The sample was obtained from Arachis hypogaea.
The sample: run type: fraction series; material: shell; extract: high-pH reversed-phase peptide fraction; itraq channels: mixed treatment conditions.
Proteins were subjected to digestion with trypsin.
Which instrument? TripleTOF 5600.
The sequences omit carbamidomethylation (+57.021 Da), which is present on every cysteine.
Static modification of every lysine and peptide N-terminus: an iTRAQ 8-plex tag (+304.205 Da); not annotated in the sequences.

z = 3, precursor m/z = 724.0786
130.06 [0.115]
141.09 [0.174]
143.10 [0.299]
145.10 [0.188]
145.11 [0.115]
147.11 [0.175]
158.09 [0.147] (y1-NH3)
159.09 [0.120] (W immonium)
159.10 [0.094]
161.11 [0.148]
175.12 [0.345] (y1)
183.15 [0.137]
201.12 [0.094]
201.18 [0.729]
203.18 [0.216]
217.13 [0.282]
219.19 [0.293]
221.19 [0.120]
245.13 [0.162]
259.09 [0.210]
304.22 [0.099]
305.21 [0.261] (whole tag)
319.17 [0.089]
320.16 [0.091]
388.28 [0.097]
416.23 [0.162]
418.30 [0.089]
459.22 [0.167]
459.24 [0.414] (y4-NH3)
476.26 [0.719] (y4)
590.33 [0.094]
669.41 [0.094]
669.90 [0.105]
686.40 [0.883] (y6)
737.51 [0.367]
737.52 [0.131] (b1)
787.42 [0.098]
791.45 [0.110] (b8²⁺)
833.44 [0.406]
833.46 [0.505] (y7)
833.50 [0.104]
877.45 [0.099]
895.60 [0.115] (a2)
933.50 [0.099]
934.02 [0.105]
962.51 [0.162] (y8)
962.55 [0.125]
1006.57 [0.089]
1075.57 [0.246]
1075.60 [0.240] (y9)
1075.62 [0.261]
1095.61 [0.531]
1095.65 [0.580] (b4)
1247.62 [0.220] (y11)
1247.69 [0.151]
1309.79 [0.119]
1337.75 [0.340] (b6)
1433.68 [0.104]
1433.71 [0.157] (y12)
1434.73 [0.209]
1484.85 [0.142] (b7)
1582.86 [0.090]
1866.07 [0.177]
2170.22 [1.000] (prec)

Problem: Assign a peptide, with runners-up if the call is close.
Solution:
1) KWGDIEFPLPFGR: 0.99

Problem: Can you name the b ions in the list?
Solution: b1, b4, b6, b7 and b8.

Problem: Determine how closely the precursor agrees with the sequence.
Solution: The m/z should be 724.0805 in theory, so the error is -2.6 ppm.

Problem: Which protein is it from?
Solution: ATP citrate synthase (Ahy_A05g025243, A0A445D8E6), residues 238 to 250.